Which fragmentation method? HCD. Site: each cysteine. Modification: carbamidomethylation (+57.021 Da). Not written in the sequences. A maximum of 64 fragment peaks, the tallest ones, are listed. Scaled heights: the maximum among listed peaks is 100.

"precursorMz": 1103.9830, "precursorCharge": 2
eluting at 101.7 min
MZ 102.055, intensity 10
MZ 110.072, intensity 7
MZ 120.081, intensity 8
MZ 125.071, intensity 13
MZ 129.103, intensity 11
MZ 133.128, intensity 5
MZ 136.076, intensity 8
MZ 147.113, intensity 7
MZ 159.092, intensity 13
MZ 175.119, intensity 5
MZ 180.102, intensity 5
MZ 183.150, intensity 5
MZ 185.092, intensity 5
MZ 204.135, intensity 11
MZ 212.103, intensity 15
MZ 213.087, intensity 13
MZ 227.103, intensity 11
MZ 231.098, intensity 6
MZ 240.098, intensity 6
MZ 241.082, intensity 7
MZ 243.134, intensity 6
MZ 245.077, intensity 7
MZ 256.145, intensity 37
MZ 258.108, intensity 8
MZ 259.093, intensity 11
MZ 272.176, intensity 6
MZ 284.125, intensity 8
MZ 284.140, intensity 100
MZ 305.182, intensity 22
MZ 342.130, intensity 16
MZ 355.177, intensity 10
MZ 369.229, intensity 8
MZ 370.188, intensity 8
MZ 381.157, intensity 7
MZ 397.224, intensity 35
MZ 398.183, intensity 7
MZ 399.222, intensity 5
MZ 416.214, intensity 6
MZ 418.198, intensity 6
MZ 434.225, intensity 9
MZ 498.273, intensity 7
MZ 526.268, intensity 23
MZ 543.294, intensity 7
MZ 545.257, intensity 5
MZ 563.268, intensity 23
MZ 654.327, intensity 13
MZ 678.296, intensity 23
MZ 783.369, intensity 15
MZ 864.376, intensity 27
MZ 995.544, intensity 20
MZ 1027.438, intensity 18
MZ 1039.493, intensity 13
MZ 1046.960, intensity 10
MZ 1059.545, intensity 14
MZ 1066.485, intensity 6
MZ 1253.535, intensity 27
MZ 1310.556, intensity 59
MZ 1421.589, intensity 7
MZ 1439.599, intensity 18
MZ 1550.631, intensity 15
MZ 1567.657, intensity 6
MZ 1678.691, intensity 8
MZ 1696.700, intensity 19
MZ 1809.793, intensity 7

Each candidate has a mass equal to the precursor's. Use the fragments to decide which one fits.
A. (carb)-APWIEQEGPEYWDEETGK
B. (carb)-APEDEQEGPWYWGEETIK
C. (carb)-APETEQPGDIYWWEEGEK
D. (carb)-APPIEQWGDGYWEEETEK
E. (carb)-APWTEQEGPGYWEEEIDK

A
Matches among the b and y ions: 17 for A, 3 for B, 3 for C, 3 for D and 5 for E.

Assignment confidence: near certain
Marked peaks: 147.113 [y1], 204.135 [y2], 305.182 [y3], 434.225 [y4], 563.268 [y5], 678.296 [y6], 864.376 [y7], 1027.438 [y8], 1253.535 [y10], 1310.556 [y11], 1439.599 [y12], 1567.657 [y13], 1696.700 [y14], 1809.793 [y15], 1046.960 [y17²⁺], 212.103 [b2], 398.183 [b3], 129.103 [y1-H2O], 416.214 [y4-H2O], 545.257 [y5-H2O], 1421.589 [y12-H2O], 1550.631 [y13-NH3], 1678.691 [y14-H2O], 370.188 [a3], 213.087 [ET-H2O internal], 227.103 [PE internal], 231.098 [ET internal], 240.098 [EQ-H2O internal], 241.082 [EE-H2O internal], 243.134 [IE internal], 245.077 [DE internal], 256.145 [PW-CO internal], 258.108 [EQ internal], 259.093 [EE internal], 284.125 [EGP internal], 284.140 [PW internal], 397.224 [PWI internal], 526.268 [PWIE internal], 654.327 [PWIEQ internal], 783.369 [PWIEQE internal], 102.055 [immonium E], 136.076 [immonium Y], 159.092 [immonium W]